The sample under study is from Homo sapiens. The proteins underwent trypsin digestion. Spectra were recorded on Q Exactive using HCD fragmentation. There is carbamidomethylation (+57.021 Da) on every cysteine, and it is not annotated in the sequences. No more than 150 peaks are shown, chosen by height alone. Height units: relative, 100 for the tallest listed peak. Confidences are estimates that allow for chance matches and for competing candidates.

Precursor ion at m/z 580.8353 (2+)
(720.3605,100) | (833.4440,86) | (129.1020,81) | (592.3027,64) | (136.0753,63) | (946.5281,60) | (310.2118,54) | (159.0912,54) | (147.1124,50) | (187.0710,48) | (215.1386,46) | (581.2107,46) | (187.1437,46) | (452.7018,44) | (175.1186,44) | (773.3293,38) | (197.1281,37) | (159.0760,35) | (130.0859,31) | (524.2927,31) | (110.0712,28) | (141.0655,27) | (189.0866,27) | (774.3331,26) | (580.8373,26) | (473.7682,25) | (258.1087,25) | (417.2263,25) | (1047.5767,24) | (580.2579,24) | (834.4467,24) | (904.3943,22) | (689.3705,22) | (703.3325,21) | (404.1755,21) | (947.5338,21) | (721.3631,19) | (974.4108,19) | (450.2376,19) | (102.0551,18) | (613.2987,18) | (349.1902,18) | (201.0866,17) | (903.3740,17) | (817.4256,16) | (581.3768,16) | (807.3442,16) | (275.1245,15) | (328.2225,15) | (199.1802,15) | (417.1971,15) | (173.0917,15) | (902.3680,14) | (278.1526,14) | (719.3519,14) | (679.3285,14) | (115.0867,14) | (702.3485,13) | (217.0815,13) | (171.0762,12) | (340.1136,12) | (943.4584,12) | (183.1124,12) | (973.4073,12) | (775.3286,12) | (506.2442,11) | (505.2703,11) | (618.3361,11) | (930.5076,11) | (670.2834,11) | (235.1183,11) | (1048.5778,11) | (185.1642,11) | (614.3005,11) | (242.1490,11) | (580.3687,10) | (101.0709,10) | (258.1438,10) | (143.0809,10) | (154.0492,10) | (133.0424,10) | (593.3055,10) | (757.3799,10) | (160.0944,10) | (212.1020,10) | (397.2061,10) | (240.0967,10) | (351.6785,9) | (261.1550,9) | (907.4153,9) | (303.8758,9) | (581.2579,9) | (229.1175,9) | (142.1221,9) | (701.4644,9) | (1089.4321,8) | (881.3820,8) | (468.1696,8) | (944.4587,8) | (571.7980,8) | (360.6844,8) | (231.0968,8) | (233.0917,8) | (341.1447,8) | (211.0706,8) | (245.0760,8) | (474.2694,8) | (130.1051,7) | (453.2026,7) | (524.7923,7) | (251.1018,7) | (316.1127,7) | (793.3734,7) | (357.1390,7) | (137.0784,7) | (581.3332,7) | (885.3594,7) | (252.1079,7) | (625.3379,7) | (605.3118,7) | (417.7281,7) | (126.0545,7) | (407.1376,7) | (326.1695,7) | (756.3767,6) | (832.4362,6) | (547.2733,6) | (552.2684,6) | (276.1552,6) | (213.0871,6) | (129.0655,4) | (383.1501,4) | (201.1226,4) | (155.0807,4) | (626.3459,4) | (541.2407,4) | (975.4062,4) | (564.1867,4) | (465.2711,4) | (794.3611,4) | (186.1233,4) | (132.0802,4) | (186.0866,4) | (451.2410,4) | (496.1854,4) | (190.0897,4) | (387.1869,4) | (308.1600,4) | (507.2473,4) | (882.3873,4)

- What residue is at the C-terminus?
  The residue is arginine (R).

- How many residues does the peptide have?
  The peptide has 10 residues.

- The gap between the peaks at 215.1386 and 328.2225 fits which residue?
  The difference is 113.0839, which corresponds to leucine or isoleucine (L/I), residue mass 113.0841.

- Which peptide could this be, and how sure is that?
  ITLLQSSKDR (confidence 0.99)

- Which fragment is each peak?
  175.12 (y1 +R), 505.27 (y4 +SKD), 592.30 (y5 +S), 720.36 (y6 +Q), 360.68 (y6++), 833.44 (y7 +L), 417.23 (y7++), 946.53 (y8 +L), 473.77 (y8++), 1047.58 (y9 +T), 524.29 (y9++), 215.14 (b2 +IT), 328.22 (b3 +L), 702.35 (y6-H2O), 703.33 (y6-NH3), 351.68 (y6-H2O++), 197.13 (b2-H2O), 310.21 (b3-H2O), 187.14 (a2), 580.84 (prec++), 101.07 (immonium Q), 417.73 (y7++ 13C), 474.27 (y8++ 13C), 524.79 (y9++ 13C), 593.31 (y5 13C), 721.36 (y6 13C), 834.45 (y7 13C), 947.53 (y8 13C), 1048.58 (y9 13C)

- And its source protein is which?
  CBP80/20-dependent translation initiation factor (CTIF, O43310), residues 340 to 349.

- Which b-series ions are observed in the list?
  b2 and b3.

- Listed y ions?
  y1, y4, y5, y6, y7, y8 and y9.